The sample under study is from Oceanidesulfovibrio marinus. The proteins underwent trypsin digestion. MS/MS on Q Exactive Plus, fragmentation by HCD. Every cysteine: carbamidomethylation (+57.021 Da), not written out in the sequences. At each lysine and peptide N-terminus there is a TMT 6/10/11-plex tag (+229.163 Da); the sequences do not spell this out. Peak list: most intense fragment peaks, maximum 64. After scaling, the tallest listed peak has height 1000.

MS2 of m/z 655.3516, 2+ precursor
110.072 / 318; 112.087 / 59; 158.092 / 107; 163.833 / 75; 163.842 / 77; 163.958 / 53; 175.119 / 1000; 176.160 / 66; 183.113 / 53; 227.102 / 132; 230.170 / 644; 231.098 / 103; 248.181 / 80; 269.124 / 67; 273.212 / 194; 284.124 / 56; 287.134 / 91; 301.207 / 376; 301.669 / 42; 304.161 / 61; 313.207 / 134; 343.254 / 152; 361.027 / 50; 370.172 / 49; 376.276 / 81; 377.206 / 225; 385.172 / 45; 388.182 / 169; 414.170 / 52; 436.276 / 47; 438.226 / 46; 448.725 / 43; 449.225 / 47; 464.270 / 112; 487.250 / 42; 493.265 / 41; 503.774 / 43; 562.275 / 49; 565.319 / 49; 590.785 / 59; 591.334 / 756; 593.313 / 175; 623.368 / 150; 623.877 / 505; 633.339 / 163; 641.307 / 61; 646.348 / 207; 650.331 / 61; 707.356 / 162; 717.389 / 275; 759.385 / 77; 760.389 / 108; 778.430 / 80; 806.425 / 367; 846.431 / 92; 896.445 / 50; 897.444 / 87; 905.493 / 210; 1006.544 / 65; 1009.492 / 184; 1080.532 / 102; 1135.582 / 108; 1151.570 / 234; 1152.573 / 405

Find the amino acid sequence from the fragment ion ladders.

The precursor appears at m/z 655.3516 with charge 2+; its neutral mass is 1308.689 Da.

From a start of water plus a proton (19.018), the y ions read from the C-terminal end:
y1 175.119: +156.101 = R
y2 304.161: +129.042 = E
y? 717.389: +413.228 = a gap, not read here
y? 846.431: +129.042 = E
y? 1009.492: +163.061 = Y
Subtract the last y ion from the whole peptide (MH+): 300.20 = A with the terminal +229.16

The b ions, taken from the N-terminus, build up from a proton (1.007):
b1 301.207: +300.200 = A with the terminal +229.16
b2 464.270: +163.063 = Y
b3 593.313: +129.043 = E
b4 650.331: +57.018 = G
b5 707.356: +57.025 = G
b6 806.425: +99.069 = V
b7 905.493: +99.068 = V
b8 1006.544: +101.051 = T
b9 1135.582: +129.038 = E
Delta (MH+ - H2O - last b): 156.10 = R

With a calculated mass of 1308.688 Da, AYEGGVVTER is the matched peptide.

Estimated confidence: firm
Peak identities: y1 +R (175.12) | y2 +E (304.16) | y7 (717.39) | y8 +E (846.43) | y9 +Y (1009.49) | b1 +A (301.21) | b2 +Y (464.27) | b3 +E (593.31) | b4 +G (650.33) | b5 +G (707.36) | b6 +V (806.43) | b7 +V (905.49) | b8 +T (1006.54) | b9 +E (1135.58) | y1-17 (158.09) | y2-17 (287.13) | y3-17 (388.18) | y4-17 (487.25) | a1 (273.21) | a2 (436.28) | a3 (565.32) | a6 (778.43) | p-18(2+) (646.35) | internal TE (231.10) | imm R-17 (112.09) | tag ion (230.17)